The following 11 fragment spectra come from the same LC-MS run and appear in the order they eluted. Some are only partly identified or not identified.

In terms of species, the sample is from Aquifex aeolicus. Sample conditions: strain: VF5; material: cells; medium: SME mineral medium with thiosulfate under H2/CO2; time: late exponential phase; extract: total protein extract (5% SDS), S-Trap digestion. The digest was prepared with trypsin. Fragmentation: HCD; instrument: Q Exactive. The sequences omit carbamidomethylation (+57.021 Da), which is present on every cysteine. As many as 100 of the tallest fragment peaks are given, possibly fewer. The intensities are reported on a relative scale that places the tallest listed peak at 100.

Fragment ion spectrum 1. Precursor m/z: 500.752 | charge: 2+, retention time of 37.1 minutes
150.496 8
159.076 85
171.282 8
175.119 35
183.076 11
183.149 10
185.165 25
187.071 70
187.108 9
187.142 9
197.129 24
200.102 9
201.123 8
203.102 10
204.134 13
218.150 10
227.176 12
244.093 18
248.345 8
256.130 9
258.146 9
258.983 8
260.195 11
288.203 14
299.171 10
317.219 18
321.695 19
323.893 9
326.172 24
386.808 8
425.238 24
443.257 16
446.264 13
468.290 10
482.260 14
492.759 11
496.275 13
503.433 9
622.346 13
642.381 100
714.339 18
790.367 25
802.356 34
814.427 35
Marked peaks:
159.076 a2
187.071 b2
197.129 int(PV)
201.123 y2-NH3
218.150 y2
244.093 b3
317.219 y3
321.695 y6++
326.172 int(PVE)
425.238 int(PVEV)
446.264 y4
496.275 int(PVEVA)
642.381 y6
814.427 y8
Best candidate: DAGDPVEVAK
ID confidence: very high
Modified residues: none; Chemical formula: C42H69N11O17; Theoretical neutral mass: 999.4873 Da; Protein's organism: Aquifex aeolicus

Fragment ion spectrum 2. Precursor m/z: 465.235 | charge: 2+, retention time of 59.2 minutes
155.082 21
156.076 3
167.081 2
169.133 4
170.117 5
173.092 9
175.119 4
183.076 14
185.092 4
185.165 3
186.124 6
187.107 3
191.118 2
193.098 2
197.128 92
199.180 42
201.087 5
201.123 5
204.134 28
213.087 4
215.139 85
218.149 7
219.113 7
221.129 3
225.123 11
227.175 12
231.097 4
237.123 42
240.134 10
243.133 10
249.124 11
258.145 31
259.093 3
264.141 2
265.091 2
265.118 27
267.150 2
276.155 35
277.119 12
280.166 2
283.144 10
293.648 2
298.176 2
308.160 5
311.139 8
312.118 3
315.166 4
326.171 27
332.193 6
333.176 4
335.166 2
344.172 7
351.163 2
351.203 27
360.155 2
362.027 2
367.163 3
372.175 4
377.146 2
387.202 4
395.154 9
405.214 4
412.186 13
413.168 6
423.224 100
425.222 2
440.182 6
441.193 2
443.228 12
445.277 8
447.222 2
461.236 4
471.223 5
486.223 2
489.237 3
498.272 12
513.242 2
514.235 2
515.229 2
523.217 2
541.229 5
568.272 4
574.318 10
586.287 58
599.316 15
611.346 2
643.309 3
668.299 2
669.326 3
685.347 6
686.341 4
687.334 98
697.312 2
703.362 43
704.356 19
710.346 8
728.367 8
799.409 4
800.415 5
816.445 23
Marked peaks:
215.139 a2
225.123 b2-H2O
243.133 b2
258.145 y2-H2O
276.155 y2
293.648 y4++
326.171 b3-H2O
335.166 y5-H2O++
344.172 y5++
405.214 y3-H2O
412.186 int(TYF)
423.224 y3
440.182 int(YFE)
489.237 b4-H2O
541.229 int(TYFE)
568.272 y4-H2O
586.287 y4
669.326 y5-H2O
687.334 y5
800.415 y6
Best candidate: EITYFEK
ID confidence: very high
Modified residues: none; Chemical formula: C44H64N8O14; Theoretical neutral mass: 928.4542 Da; Protein's organism: Aquifex aeolicus
Likely interfering peptide: ILEELNAK/2 at m/z 465.27, with y2 218.149, b2 227.175, y3 332.193, y4 445.277, y5 574.318, y6 703.362, y7 816.445

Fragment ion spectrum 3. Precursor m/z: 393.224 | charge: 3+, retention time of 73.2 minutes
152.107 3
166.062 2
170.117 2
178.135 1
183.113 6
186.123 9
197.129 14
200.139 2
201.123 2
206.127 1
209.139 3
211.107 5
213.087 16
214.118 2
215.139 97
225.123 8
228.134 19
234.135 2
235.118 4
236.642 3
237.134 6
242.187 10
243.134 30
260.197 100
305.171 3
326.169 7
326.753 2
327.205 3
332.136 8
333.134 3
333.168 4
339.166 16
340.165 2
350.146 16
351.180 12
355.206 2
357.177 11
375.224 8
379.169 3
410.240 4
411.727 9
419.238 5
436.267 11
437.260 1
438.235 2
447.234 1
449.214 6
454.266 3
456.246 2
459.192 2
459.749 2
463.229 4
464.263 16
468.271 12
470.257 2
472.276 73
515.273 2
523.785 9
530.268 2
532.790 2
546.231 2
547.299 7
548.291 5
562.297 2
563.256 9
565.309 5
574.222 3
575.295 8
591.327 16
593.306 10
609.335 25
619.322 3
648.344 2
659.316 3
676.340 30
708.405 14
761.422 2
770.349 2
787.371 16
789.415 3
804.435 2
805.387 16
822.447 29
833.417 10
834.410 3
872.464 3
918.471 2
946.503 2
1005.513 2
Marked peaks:
186.123 int(NV-CO)
200.139 int(LN-CO)
209.139 int(VH-CO)
213.087 int(PD)
214.118 int(NV)
215.139 a2
225.123 b2-H2O
228.134 int(LN)
235.118 int(HP)
236.642 y4++
237.134 int(VH)
242.187 y2-H2O
243.134 b2
260.197 y2
305.171 y5++
326.169 int(PDI)
327.205 int(LNV)
339.166 int(ELN-H2O)
350.146 int(HPD)
351.180 int(NVH)
357.177 int(ELN)
375.224 y3
411.727 y7++
449.214 int(VHPD)
454.266 y4-H2O
456.246 int(ELNV)
463.229 int(HPDI)
464.263 int(LNVH)
468.271 y8++
470.257 b4
472.276 y4
523.785 y9-H2O++
532.790 y9++
591.327 y5-H2O
609.335 y5
708.405 y6
804.435 y7-H2O
822.447 y7
918.471 b8
Best candidate: LELNVHPDIK
ID confidence: very high
Modified residues: none; Chemical formula: C53H88N14O16; Theoretical neutral mass: 1176.6503 Da; Protein's organism: Aquifex aeolicus

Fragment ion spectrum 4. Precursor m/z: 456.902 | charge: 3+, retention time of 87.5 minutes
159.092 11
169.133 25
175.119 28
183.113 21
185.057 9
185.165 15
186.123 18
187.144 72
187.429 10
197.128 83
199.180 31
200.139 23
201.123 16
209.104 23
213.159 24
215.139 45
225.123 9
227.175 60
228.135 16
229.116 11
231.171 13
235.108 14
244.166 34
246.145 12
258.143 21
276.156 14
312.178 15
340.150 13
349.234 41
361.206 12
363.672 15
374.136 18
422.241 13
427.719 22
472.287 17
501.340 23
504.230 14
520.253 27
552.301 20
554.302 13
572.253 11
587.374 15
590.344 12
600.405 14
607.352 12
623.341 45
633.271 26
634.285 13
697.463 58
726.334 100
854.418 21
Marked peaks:
258.143 y2-H2O
276.156 y2
312.178 y5++
504.230 b4
552.301 y4
623.341 y5
633.271 b5
Best candidate: KMPM(ox)ELAYIEK
ID confidence: low
Next best: KM(ox)PMELAYIEK [very low]
Protein's organism: Aquifex aeolicus

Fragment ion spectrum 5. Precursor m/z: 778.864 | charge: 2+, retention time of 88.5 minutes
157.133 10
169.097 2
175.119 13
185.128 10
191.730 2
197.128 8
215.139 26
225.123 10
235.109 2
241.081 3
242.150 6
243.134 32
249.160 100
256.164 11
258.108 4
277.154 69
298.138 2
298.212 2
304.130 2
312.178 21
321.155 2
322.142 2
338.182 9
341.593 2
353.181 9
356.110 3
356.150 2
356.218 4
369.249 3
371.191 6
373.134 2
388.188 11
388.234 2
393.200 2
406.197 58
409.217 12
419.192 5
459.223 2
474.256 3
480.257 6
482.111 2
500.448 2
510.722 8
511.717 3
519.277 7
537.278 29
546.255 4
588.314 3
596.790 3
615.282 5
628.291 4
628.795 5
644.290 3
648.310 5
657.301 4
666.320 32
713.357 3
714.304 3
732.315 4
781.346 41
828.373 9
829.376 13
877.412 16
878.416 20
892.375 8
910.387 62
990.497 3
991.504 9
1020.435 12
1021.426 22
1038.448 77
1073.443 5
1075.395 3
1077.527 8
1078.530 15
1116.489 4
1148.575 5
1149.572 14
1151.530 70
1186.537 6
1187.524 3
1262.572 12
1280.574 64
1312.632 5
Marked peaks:
175.119 y1
235.109 int(AY)
242.150 int(LQ)
249.160 a2
258.108 int(QE)
277.154 b2
321.155 y2-NH3
338.182 y2
353.181 int(ELQ-H2O)
356.218 int(LEL)
371.191 int(ELQ)
373.134 int(QED)
388.188 b3-H2O
406.197 b3
409.217 y3
480.257 y4
510.722 y9-H2O++
519.277 b4
537.278 y5
648.310 y6-H2O
666.320 y6
781.346 y7
892.375 y8-H2O
910.387 y8
1021.426 y9-NH3
1038.448 y9
1151.530 y10
1262.572 y11-H2O
1280.574 y11
Best candidate: YLELQEDEGAAYR
ID confidence: very high
Modified residues: none; Chemical formula: C68H101N17O25; Theoretical neutral mass: 1555.7155 Da; Protein's organism: Aquifex aeolicus
Likely interfering peptide: ELYASIVYSTDHR/2 at m/z 777.38, with b2 243.134, y2 312.178, y5 615.282, y7 877.412, y8 990.497, y9 1077.527, y10 1148.575

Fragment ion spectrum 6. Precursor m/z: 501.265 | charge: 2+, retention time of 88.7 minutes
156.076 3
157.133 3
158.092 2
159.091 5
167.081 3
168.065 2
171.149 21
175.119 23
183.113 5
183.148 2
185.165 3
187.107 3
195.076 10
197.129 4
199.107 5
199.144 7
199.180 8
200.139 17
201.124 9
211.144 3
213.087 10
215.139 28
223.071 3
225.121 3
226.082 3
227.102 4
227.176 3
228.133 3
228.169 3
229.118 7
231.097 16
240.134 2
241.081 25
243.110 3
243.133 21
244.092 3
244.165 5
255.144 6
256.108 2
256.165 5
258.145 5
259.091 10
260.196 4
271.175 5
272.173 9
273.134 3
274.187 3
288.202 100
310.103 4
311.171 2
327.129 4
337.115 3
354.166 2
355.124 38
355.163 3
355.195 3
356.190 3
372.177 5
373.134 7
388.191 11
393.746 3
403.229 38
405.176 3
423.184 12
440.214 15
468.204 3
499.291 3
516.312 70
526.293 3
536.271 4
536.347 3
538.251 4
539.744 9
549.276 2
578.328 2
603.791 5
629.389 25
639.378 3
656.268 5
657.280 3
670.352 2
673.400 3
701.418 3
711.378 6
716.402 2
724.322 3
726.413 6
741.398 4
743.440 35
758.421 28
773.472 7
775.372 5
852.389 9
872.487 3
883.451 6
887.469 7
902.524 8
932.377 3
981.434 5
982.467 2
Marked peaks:
158.092 y1-NH3
175.119 y1
199.180 int(IL-CO)
200.139 int(NI-CO)
201.124 int(LD-CO)
226.082 int(EN-H2O)
227.176 int(IL)
228.133 int(NI)
229.118 int(LD)
231.097 a2
241.081 b2-H2O
244.092 int(EN)
259.091 b2
271.175 y2-NH3
288.202 y2
355.124 b3-H2O
373.134 b3
403.229 y3
468.204 b4-H2O
499.291 y4-NH3
516.312 y4
629.389 y5
726.413 y6-NH3
743.440 y6
872.487 y7
Best candidate: EENILDLR
ID confidence: very high
Modified residues: none; Chemical formula: C42H72N12O16; Theoretical neutral mass: 1000.5189 Da; Protein's organism: Aquifex aeolicus

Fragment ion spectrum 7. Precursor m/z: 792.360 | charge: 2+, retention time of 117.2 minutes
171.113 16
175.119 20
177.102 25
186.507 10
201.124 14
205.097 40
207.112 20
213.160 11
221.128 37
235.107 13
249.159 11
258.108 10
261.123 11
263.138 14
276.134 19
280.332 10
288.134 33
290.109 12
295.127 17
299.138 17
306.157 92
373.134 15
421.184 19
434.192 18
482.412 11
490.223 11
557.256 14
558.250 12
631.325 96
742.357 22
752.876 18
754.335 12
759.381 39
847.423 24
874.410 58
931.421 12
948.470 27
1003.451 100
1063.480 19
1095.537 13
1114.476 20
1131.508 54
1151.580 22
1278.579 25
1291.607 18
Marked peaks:
175.119 y1
177.102 a2
205.097 b2
258.108 int(QE)
276.134 int(FQ)
288.134 b3-H2O
306.157 y2
373.134 int(QED)
421.184 y3
557.256 y9-H2O++
631.325 y5
742.357 y6-NH3
759.381 y6
874.410 y7
1003.451 y8
1114.476 y9-NH3
1131.508 y9
1278.579 b11
Best candidate: GFTFQEDQPLDMR
ID confidence: very high
Modified residues: none; Chemical formula: C69H102N18O23S; Theoretical neutral mass: 1582.7086 Da; Protein's organism: Aquifex aeolicus

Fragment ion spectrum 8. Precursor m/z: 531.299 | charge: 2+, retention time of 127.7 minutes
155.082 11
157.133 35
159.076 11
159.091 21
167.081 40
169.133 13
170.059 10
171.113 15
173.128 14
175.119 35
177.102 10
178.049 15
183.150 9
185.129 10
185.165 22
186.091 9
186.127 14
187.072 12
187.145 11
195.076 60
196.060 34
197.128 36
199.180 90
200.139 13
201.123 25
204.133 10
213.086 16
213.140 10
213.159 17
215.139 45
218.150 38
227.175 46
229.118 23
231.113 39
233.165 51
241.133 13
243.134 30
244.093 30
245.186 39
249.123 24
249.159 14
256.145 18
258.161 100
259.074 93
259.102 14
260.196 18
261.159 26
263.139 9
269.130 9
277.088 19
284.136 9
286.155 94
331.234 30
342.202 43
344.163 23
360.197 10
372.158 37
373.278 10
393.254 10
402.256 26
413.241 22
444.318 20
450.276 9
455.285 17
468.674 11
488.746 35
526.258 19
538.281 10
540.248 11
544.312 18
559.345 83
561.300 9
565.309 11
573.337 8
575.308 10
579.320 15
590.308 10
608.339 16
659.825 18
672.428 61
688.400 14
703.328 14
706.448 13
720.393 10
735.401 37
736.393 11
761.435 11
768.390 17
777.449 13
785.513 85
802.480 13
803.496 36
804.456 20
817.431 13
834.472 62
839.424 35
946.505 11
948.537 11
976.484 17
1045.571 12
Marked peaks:
200.139 y2-H2O
201.123 y2-NH3
213.086 b2-CH4SO
218.150 y2
259.074 b2-H2O
277.088 b2
331.234 y3
342.202 int(LID)
372.158 b3-H2O
413.241 int(DILA)
444.318 y4
455.285 int(LIDI)
559.345 y5
672.428 y6
785.513 y7
Best candidate: EM(ox)LIDILAK
ID confidence: very high
Modified residues: oxidation on M2; Chemical formula: C47H84N10O15S; Theoretical neutral mass: 1060.5838 Da; Protein's organism: Aquifex aeolicus

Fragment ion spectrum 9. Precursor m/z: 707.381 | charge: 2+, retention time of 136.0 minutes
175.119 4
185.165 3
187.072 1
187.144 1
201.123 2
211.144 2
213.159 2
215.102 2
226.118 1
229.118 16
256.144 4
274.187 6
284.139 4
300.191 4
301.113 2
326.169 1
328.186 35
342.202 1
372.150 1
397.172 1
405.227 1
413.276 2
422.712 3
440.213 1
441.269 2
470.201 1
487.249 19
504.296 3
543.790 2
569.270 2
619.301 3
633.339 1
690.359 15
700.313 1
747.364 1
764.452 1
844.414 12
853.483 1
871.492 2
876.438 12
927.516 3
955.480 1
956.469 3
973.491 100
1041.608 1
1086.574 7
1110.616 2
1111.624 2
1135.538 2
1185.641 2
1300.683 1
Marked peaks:
175.119 y1
185.165 int(VL-CO)
187.072 int(GE)
201.123 a2
211.144 int(LP)
213.159 int(VL)
215.102 int(DV)
229.118 b2
256.144 int(PW-CO)
274.187 y2
284.139 int(PW)
300.191 a3
328.186 b3
405.227 y3
413.276 a4
441.269 b4
470.201 int(PWGE)
487.249 y8++
504.296 y4
543.790 y9++
569.270 int(PWGEV)
633.339 y5
690.359 y6
700.313 int(PWGEVM)
876.438 y7
955.480 y8-H2O
956.469 y8-NH3
973.491 y8
1086.574 y9
1185.641 y10
Best candidate: LDVLPWGEVMVR
ID confidence: very high
Modified residues: none; Chemical formula: C65H104N16O17S; Theoretical neutral mass: 1412.7486 Da; Protein's organism: Aquifex aeolicus

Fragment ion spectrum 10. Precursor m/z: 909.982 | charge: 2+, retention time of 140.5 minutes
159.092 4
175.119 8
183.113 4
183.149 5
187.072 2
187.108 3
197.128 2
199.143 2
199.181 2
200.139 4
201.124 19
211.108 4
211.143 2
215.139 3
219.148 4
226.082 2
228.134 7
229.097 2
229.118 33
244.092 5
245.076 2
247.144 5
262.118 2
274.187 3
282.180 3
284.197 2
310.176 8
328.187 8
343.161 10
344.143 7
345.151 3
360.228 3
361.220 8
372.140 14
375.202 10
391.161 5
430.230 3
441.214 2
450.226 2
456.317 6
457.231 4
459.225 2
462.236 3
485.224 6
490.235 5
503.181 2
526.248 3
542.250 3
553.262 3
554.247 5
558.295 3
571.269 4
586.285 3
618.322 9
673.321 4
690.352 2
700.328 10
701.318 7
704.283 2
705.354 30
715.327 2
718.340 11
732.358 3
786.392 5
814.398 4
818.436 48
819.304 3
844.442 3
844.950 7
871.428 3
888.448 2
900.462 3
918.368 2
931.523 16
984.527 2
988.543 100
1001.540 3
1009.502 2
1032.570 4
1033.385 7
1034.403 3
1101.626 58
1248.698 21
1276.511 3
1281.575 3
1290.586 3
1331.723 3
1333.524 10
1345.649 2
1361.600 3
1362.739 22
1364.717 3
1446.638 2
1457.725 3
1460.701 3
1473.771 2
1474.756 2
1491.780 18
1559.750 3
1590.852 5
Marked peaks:
175.119 y1
187.108 int(SV)
199.143 int(VV)
201.124 a2
211.108 b2-H2O
226.082 int(EN-H2O)
229.118 b2
244.092 int(EN)
262.118 int(NF)
274.187 y2
284.197 int(LGI)
310.176 b3-H2O
328.187 b3
343.161 int(VEN)
361.220 y3
375.202 int(NFL)
391.161 int(ENF)
457.231 b4
553.262 b5-H2O
554.247 b5-NH3
571.269 b5
618.322 y5
700.328 b6-H2O
701.318 b6-NH3
705.354 y6
718.340 b6
814.398 b7-NH3
818.436 y7
871.428 b8-NH3
888.448 b8
931.523 y8
988.543 y9
1001.540 b9
1101.626 y10
1248.698 y11
1362.739 y12
1473.771 y13-H2O
1474.756 y13-NH3
1491.780 y13
1590.852 y14
Best candidate: EVVENFLGILSQESVR
ID confidence: very high
Modified residues: none; Chemical formula: C80H131N21O27; Theoretical neutral mass: 1817.9523 Da; Protein's organism: Aquifex aeolicus

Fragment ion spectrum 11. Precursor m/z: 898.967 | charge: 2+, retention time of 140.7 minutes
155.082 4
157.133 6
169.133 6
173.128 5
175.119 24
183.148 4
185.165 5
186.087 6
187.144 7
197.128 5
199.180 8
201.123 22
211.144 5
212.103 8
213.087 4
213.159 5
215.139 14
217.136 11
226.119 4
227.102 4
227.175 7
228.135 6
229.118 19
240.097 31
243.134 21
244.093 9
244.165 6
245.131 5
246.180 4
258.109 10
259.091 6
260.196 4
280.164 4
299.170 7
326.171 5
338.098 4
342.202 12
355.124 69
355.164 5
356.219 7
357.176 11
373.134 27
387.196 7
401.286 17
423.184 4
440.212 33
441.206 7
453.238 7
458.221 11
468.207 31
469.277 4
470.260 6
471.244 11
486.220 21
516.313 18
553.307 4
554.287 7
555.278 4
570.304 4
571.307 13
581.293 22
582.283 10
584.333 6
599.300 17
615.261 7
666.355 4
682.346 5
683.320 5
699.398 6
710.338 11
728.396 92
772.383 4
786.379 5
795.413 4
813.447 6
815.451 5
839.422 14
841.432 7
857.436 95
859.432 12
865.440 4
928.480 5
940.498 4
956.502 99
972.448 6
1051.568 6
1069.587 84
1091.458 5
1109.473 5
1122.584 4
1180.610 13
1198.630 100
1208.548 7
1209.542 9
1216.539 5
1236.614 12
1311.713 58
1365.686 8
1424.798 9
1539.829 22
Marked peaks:
175.119 y1
185.165 int(LV-CO)
199.180 int(LL-CO)
201.123 int(DL-CO)
213.087 int(PD)
213.159 int(LV)
215.139 int(LE-CO)
227.102 int(EP)
227.175 int(LL)
229.118 int(DL)
240.097 b2-H2O
243.134 int(LE)
244.093 int(QD)
258.109 b2
326.171 int(VEP)
342.202 int(DLL)
355.124 b3-H2O
356.219 int(LLE)
357.176 int(QDL)
373.134 b3
401.286 y3
458.221 a4
468.207 b4-H2O
470.260 int(QDLL)
471.244 int(DLLE)
486.220 b4
516.313 y4
571.307 a5
581.293 b5-H2O
599.300 b5
710.338 b6-H2O
728.396 y6
839.422 y7-H2O
841.432 b7
857.436 y7
940.498 b8
956.502 y8
1051.568 y9-H2O
1069.587 y9
1180.610 y10-H2O
1198.630 y10
1311.713 y11
1424.798 y12
1539.829 y13
Best candidate: EQDLLELVEPDDLIR
ID confidence: very high
Modified residues: none; Chemical formula: C78H129N19O29; Theoretical neutral mass: 1795.9204 Da; Protein's organism: Aquifex aeolicus